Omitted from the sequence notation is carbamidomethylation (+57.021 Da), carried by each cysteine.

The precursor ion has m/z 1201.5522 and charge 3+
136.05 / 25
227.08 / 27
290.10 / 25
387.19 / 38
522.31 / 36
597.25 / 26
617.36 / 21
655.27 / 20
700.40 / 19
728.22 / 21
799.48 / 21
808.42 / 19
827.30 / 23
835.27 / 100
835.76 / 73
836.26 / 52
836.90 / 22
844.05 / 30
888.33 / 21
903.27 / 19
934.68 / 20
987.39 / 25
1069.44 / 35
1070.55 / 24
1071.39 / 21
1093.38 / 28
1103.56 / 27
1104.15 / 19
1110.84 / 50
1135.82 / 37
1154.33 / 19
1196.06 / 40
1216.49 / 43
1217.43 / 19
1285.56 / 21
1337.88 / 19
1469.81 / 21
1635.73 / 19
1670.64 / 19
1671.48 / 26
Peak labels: 136.05 immonium Y, 227.08 b2, 808.42 b8-H2O, 835.27 y14++, 987.39 y8, 1069.44 b10, 1070.55 b10 13C, 1216.49 b11, 1217.43 b11 13C, 1285.56 a12
Best match: LIDGQVEAENFPGYSVITPPEDEDSQNSNFYK
Posterior probability: 60%

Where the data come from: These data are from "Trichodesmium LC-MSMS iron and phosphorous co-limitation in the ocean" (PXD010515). The sample under study is from Trichodesmium erythraeum IMS101. Recorded for this sample: strain: IMS101. The proteins underwent trypsin digestion. MS/MS acquired on Orbitrap Fusion. Fragment tolerance: 0.5 m/z.